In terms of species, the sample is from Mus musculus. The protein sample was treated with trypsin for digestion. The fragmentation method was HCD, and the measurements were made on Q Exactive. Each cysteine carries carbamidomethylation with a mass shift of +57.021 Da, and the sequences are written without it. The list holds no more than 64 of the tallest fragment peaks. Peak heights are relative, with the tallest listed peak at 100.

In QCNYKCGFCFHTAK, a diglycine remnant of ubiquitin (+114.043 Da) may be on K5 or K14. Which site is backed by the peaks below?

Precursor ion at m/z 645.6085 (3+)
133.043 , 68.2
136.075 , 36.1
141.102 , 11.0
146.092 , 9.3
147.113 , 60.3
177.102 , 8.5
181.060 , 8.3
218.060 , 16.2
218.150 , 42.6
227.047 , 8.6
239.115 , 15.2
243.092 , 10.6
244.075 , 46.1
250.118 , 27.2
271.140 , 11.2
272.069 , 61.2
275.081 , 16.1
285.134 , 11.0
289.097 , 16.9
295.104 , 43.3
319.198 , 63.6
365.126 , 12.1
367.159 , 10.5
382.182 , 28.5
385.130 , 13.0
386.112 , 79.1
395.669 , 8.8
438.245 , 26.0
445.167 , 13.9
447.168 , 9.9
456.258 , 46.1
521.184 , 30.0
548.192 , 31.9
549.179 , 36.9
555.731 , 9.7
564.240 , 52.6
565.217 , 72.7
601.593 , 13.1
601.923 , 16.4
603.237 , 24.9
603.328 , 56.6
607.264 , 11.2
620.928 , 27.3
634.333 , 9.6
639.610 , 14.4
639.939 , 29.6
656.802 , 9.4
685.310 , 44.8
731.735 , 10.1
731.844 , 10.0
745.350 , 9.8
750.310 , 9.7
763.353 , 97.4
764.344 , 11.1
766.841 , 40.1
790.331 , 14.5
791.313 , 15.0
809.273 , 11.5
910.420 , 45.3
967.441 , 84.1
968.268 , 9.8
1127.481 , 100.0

The site is K5, that is, QCNYK[+114.0429]CGFCFHTAK. Ion(s) y6+ at 763.353, y8+ at 967.441 and y9+ at 1127.481: match for K5, no match for K14.

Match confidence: 0.99
Marked peaks:
imm. C(cam): 133.043
imm. Y: 136.075
y1+: 147.113
int. CG: 218.060
y2+: 218.150
int. HT: 239.115
b2-NH3+: 272.069
int. CN: 275.081
int. FH: 285.134
b2+: 289.097
y3+: 319.198
int. CGF: 365.126
y6++: 382.182
b3-H2O+: 385.130
b3-NH3+: 386.112
b5-H2O++: 395.669
y4-H2O+: 438.245
int. CFH: 445.167
y4+: 456.258
b4-H2O+: 548.192
b4-NH3+: 549.179
y9-NH3++: 555.731
y9++: 564.240
y5+: 603.328
int. K[+114.0429]CGF: 607.264
precursor-H2O+++: 639.610
precursor-NH3+++: 639.939
y10++: 685.310
y6-H2O+: 745.350
y6+: 763.353
y11++: 766.841
b5-H2O+: 790.331
b5-NH3+: 791.313
y7+: 910.420
y8+: 967.441
y9+: 1127.481